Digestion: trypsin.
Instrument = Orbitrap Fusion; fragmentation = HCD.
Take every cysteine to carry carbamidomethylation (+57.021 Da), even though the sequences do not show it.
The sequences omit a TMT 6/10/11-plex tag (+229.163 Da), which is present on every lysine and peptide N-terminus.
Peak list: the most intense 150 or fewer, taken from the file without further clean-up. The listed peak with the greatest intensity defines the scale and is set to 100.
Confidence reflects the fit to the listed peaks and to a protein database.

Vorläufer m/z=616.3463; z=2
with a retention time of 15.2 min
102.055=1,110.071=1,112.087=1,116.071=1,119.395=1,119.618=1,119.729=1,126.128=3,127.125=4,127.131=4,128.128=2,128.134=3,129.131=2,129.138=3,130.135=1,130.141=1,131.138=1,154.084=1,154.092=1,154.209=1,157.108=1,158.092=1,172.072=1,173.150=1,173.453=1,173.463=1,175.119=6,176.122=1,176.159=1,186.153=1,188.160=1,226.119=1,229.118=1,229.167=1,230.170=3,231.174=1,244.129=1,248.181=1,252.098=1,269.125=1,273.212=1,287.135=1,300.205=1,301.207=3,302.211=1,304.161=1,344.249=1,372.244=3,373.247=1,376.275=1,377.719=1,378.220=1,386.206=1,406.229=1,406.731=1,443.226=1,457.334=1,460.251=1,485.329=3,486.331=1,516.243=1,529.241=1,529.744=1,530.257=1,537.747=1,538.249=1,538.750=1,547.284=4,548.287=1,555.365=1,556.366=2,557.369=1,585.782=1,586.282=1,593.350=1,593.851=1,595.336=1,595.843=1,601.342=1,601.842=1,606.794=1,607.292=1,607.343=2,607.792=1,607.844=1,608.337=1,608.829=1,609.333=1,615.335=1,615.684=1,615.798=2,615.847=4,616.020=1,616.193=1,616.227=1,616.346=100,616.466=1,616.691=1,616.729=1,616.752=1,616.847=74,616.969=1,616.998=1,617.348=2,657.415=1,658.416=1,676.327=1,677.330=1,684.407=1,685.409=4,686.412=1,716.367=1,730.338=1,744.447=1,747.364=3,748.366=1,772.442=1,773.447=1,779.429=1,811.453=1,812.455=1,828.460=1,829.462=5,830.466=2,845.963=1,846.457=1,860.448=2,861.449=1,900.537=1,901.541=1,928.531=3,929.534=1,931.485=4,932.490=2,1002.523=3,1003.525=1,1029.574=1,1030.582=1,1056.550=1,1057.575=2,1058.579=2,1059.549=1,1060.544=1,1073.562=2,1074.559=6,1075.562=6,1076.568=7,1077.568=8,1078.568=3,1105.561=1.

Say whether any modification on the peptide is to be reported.
No, there is none to report.

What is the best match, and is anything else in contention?
- AAIAESGVER (99%)

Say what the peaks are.
- precursor^2, 616.346
- y1, 175.119
- b7, 829.462
- tag reporter, 127.125
- y5, 547.284
- y9, 931.485
- b5, 685.409
- tag reporter, 127.131
- cleaved tag, 230.170
- tag reporter, 129.138
- b2, 372.244
- b3, 485.329
- tag reporter, 128.134
- y7, 747.364
- b1, 301.207
- tag reporter, 126.128
- b8, 928.531
- y8, 860.448
- b9, 1057.575
- b4, 556.366
- tag reporter, 128.128
- tag reporter, 129.131
- y9 13C, 932.490
- b7 13C, 830.466
- b9 13C, 1058.579
- precursor-H2O^2, 607.343
- precursor-H2O^2 13C, 607.844
- tag reporter, 130.135
- a1, 273.212
- y2-NH3, 287.135
- tag reporter, 131.138
- b5 13C, 686.412
- b6, 772.442
- b8 13C, 929.534
- tag reporter, 130.141
- y8 13C, 861.449
- y7 13C, 748.366
- y5 13C, 548.287
- b7-H2O, 811.453
- y1-NH3, 158.092
- a2, 344.249
- a3, 457.334
- y6, 676.327
- a8, 900.537
- b3 13C, 486.331
- b6 13C, 773.447
- b2 13C, 373.247
- b4 13C, 557.369
- y4, 460.251
- a5, 657.415
- R-NH3 immonium, 112.087
- y5-NH3, 530.257
- internal-SGV, 244.129
- y2, 304.161
- E immonium, 102.055
- a9, 1029.574
- y4-NH3, 443.226
- b1 13C, 302.211
- a9 13C, 1030.582
- internal-SGV-H2O, 226.119
- cleaved tag 13C, 231.174
- y6 13C, 677.330
- y1 13C, 176.122
- y7-NH3, 730.338
- y1-H2O, 157.108
- y3-NH3, 386.206
- a5 13C, 658.416
- a8 13C, 901.541
- b7-H2O 13C, 812.455
- a6, 744.447
- internal-VE, 229.118

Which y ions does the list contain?
y1, y2, y4, y5, y6, y7, y8 and y9.

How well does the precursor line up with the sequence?
The theoretical m/z is 616.3458, which gives an error of +0.8 ppm.

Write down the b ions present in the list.
b1, b2, b3, b4, b5, b6, b7, b8 and b9.